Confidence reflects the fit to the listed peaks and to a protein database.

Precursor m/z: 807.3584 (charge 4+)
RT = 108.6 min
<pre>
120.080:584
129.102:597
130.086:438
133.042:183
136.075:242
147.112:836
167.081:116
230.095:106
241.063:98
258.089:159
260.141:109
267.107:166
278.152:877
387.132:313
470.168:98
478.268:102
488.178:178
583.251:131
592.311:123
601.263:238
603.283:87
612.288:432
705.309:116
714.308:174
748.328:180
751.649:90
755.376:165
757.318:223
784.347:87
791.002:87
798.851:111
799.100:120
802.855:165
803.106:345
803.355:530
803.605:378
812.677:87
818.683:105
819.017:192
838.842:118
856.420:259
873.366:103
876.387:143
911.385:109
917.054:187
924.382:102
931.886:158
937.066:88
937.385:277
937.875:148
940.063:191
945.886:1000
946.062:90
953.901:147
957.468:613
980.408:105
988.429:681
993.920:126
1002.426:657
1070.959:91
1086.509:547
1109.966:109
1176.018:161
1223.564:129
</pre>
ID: C[Carbamidomethyl]PETLFQPSFIGMESAGIHETTYNSIMK, carrying a calcium ion in place of two protons (+37.947 Da) at an undetermined site
Confidence: 0.90
Not ruled out: none
Precursor neutral mass: 3225.404 Da
Ions assigned: imm(F) 120.080, y1-H2O 129.102, y1-NH3 130.086, a1 133.042, imm(Y) 136.075, y1 147.112, a2 230.095, b2 258.089, y2-H2O 260.141, internal HE 267.107, y2 278.152, b3 387.132, b4-H2O 470.168, y4 478.268, b4 488.178, b5-H2O 583.251, y5 592.311, b5 601.263, y10-H2O 2+ 603.283, y10 2+ 612.288, b6 748.328, y6 755.376, y21 3+ 784.347, parent-H2O 4+ 802.855, parent-NH3 4+ 803.106, parent-NH3 4+ isotope 803.355, parent-NH3 4+ 2nd isotope 803.605, y7 856.420, b7 876.387, y17 2+ 953.901, y8 957.468, b19 2+ 1070.959, y9 1086.509, y21 2+ 1176.018, y10 1223.564

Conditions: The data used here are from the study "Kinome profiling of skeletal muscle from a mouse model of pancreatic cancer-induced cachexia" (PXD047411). The biological material was derived from Mus musculus. Sample conditions: strain: C57BL/6J; material: quadriceps muscle; extract: multiplexed kinase inhibitor bead enrichment. Enzyme: trypsin. Fragmentation: HCD; instrument: Q Exactive HF.